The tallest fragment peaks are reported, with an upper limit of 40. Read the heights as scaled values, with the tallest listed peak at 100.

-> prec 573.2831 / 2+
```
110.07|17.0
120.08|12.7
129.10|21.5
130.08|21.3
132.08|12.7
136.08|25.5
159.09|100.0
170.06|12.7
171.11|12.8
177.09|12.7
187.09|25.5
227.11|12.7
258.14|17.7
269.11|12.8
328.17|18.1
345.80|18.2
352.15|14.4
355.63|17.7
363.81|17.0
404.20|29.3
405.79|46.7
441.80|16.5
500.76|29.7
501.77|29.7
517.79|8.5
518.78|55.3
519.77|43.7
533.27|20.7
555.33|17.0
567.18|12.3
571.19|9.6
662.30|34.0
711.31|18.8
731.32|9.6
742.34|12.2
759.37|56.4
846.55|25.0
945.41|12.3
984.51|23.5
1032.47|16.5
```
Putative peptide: ISWPEETQR (confidence 0.99)
Modified residues: none
Intensity explained: 15%
Bond coverage: 5 of 8
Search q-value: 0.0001
From protein: Sugar phosphate isomerases/epimerases (Cgl0165, Q8NTY6)
Protein positions: 77-85
Ions assigned:
533.27  y(4)
662.30  y(5)
742.34  b(6)
759.37  y(6)
1032.47  y(8)

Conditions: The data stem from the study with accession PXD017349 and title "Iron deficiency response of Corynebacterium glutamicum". The analysed material came from Corynebacterium glutamicum ATCC 13032. Cells disrupted by bead beating; soluble proteins digested in solution with trypsin; ultrafiltered through a 10 kDa filter; nanoLC-MS/MS shotgun (DDA) and SWATH-MS on a TripleTOF 6600. Recorded for this sample: strain: ATCC 13032; genotype: wild type; material: cells; medium: glucose minimal medium; time: late exponential phase; treatment: regular iron; dose: 36 µM iron. The protein sample was treated with trypsin for digestion. The mass spectrometer was TripleTOF 6600.